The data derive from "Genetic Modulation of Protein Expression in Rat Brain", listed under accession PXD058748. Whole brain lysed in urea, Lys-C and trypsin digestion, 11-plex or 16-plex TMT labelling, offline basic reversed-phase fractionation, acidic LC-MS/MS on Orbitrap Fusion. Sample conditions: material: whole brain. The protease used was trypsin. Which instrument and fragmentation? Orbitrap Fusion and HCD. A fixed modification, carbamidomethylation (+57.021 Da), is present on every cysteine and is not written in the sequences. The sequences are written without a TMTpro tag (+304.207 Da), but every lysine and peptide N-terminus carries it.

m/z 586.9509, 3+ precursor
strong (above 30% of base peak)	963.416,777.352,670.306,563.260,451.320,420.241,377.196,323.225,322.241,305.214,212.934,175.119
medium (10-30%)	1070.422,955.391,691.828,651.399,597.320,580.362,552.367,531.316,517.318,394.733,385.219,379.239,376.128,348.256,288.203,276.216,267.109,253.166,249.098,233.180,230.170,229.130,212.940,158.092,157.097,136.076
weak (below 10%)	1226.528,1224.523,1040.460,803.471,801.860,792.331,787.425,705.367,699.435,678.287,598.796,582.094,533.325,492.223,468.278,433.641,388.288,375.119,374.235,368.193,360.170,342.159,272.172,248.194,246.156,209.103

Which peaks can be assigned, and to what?
m/z 136.076: imm Y
m/z 158.092: y1-NH3+
m/z 175.119: y1+
m/z 229.130: y2-NH3+
m/z 246.156: y2+
m/z 305.214: intact tag
m/z 360.170: y3-NH3+
m/z 377.196: y3+
m/z 385.219: internal IRD
m/z 420.241: b1+
m/z 492.223: y4+
m/z 533.325: b2+
m/z 563.260: y5+
m/z 598.796: b7++
m/z 670.306: y11++
m/z 678.287: y6+
m/z 691.828: b9++
m/z 787.425: b4-NH3+
m/z 792.331: y7+
m/z 955.391: y8+
m/z 1070.422: y9+
m/z 1226.528: y10+

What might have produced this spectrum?
DIRDYNDADMAR
Confidence: near certain

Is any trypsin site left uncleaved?
The number of missed sites is 1: after R3.

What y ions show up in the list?
y1, y2, y3, y4, y5, y6, y7, y8, y9, y10 and y11.

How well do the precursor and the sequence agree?
Expected m/z 586.9515; deviation -1.1 ppm.